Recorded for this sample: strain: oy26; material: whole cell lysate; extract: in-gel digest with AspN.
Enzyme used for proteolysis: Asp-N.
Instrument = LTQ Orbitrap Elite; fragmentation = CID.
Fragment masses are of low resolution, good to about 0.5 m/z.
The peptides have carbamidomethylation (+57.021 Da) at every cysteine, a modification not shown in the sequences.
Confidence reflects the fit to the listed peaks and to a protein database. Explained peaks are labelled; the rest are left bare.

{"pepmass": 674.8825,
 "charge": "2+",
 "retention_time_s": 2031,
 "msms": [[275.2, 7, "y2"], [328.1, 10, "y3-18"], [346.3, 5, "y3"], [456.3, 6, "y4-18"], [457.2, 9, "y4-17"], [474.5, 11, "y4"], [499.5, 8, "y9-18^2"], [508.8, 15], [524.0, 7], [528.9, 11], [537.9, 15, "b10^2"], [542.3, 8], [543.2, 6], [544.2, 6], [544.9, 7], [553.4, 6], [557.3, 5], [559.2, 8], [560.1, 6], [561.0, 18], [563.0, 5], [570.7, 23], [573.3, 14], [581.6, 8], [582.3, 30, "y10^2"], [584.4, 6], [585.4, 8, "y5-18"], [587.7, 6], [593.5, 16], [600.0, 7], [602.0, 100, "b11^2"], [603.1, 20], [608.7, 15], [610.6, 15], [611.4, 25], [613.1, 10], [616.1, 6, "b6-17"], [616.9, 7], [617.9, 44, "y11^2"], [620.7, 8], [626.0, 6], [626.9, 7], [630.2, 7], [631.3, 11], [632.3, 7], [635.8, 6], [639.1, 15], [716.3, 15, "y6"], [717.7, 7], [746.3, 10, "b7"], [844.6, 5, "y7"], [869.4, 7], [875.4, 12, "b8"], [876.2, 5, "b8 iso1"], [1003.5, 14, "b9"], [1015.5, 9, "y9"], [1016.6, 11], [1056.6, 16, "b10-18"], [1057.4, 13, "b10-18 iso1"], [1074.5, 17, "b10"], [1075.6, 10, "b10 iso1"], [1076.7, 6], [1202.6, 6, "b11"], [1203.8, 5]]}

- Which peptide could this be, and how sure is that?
  * DAFGNKIEKAKK [99%]

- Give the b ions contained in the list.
  b7, b8, b9, b10 and b11.